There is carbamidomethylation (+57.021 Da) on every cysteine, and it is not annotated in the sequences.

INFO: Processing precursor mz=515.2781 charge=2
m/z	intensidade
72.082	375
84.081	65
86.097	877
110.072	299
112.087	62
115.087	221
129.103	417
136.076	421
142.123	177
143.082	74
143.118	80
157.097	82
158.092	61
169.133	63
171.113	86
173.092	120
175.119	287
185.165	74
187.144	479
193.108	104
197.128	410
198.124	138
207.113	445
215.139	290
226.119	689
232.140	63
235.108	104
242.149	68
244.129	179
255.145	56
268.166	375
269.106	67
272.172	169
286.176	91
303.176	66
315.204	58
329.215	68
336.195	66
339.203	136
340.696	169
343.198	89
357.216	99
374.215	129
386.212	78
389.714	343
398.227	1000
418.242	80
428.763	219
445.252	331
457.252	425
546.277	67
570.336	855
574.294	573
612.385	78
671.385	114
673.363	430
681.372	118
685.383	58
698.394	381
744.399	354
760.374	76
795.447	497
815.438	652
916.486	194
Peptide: YAPQIANPR
Confidence in the match: 0.99
Could also be: none in contention
Modified residues: none
Chemical formula: C46H72N14O13
Cleavages seen: 7 of 8
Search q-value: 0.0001
Protein match: Leucine-binding protein domain-containing protein (FRAAL3467, Q0RK48)
Organism: Frankia alni
Observed mass: 1028.542 Da
Fragment ions:
86.097  immonium L/I
112.087  immonium R-17
136.076  immonium Y
158.092  y1-17
175.119  y1
207.113  a2
235.108  b2
255.145  y2-17
272.172  y2
339.203  PQI internal
386.212  y3
389.714  y7-17^2+
398.227  y7^2+
457.252  y4
570.336  y5
681.372  y6-17
698.394  y6
795.447  y7

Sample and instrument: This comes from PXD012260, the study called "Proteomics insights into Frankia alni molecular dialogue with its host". The material is from Frankia alni ACN14a. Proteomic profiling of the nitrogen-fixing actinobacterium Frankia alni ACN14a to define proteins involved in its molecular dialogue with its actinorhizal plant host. Experimental condition: strain: ACN14a. Proteolysis: trypsin. MS used: Q Exactive.